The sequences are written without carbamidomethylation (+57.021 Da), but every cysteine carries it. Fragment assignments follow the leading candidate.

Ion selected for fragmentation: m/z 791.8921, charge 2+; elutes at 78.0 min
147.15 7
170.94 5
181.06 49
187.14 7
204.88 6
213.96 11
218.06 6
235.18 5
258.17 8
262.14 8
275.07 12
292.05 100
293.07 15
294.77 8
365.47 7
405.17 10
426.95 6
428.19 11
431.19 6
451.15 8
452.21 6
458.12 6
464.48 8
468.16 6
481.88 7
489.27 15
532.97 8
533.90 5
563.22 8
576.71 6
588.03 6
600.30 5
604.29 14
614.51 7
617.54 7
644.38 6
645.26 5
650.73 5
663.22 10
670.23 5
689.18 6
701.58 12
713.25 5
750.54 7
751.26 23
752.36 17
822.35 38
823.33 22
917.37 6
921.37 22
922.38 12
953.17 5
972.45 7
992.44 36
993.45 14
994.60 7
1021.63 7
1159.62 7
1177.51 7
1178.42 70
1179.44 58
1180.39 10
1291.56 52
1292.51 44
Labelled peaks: 147.15 (y1+); 262.14 (y2+); 489.27 (y4+); 604.29 (y5+); 751.26 (y6+); 822.35 (y7+); 921.37 (y8+); 992.44 (y9+); 1178.42 (y11+); 1291.56 (y12+); 292.05 (b2+); 405.17 (b3+); 275.07 (b2-NH3+); 644.38 (b6-H2O+); 563.22 (a5+); 823.33 (y7+ 13C); 922.38 (y8+ 13C); 993.45 (y9+ 13C); 1179.44 (y11+ 13C); 1292.51 (y12+ 13C)
Top hit: YQLGEAVAFDNIDK
How sure: 0.99
Modifications: none | Elemental formula: C71H107N17O24 | Cleavages seen: 10 of 13 | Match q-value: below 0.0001 | Order taken from the database: Y1-Q2, G4-E5, N11-I12

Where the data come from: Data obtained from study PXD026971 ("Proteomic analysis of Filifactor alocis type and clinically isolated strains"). The origin of the sample is Filifactor alocis. Enzyme: trypsin. Instrument: Orbitrap Fusion, HCD. Fragments were measured at unit resolution, so match them within 0.5 m/z.